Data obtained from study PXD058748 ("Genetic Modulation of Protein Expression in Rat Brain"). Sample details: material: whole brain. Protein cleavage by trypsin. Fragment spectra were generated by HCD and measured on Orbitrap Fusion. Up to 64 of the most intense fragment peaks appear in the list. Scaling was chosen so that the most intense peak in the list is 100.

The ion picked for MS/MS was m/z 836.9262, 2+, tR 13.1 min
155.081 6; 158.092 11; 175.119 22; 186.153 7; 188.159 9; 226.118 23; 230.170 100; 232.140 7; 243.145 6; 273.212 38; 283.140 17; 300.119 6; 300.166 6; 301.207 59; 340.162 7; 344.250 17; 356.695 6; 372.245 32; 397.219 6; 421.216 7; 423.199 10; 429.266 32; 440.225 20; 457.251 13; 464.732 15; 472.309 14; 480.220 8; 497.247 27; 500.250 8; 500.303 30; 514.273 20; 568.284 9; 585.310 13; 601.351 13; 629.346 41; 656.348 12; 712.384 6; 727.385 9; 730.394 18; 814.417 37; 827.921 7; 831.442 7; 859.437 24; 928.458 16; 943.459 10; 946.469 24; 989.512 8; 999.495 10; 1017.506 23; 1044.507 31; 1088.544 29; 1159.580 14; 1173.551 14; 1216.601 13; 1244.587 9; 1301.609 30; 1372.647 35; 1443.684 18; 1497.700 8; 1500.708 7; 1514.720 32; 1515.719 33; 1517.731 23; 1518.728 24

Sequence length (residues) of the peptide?
Length: 16 residues.

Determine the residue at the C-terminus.
Residue: arginine (R).

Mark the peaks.
175.12 [y1], 232.14 [y2], 457.25 [y4], 514.27 [y5], 585.31 [y6], 656.35 [y7], 727.39 [y8], 814.42 [y9], 943.46 [y10], 1044.51 [y11], 1173.55 [y12], 1244.59 [y13], 1301.61 [y14], 1372.65 [y15], 301.21 [b1], 372.25 [b2], 429.27 [b3], 500.30 [b4], 629.35 [b5], 730.39 [b6], 859.44 [b7], 946.47 [b8], 1017.51 [b9], 1088.54 [b10], 1159.58 [b11], 1216.60 [b12], 158.09 [y1-NH3], 440.23 [y4-NH3], 497.25 [y5-NH3], 568.28 [y6-NH3], 712.38 [b6-H2O], 928.46 [b8-H2O], 999.50 [b9-H2O], 273.21 [a1], 344.25 [a2], 472.31 [a4], 601.35 [a5], 831.44 [a7], 989.51 [a9], 827.92 [precursor-H2O++], 155.08 [internal GP], 226.12 [internal PQ], 283.14 [internal GPQ], 340.16 [internal GPQG], 230.17 [cleaved tag]

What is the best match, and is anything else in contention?
[TMT6plex]-AAGAETESAAAGPQGR, 99%

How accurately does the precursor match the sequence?
The calculated m/z comes out at 836.9262, for an error of 0.0 ppm.